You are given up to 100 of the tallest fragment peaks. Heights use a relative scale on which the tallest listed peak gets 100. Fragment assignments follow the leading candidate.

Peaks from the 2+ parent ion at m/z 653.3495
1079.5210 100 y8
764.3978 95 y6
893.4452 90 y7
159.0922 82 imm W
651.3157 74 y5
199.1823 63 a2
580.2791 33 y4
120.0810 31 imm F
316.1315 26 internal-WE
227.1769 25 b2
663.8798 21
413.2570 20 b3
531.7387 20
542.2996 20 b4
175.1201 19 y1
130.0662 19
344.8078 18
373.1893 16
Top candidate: LLWELAEEFR
How sure: 0.99
Mods: none | Elemental formula: C62H92N14O17 | Mass error: +6.1 ppm | Intensity explained: 88% | Bonds covered: 6 of 9 | Precursor neutral mass: 1304.684 Da | Order not shown by the fragments: E7-F9

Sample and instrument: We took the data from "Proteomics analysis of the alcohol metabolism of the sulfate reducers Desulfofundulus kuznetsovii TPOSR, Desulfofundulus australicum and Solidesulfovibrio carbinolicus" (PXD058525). Experimental condition: material: cells; genotype: wild type; treatment: electron donor: methanol; dose: 20 mM; medium: sulfate basal medium with cobalt and vitamin B12; time: mid-exponential phase. Enzymatic digestion was performed using trypsin. Data were collected with HCD fragmentation on Orbitrap Exploris 480.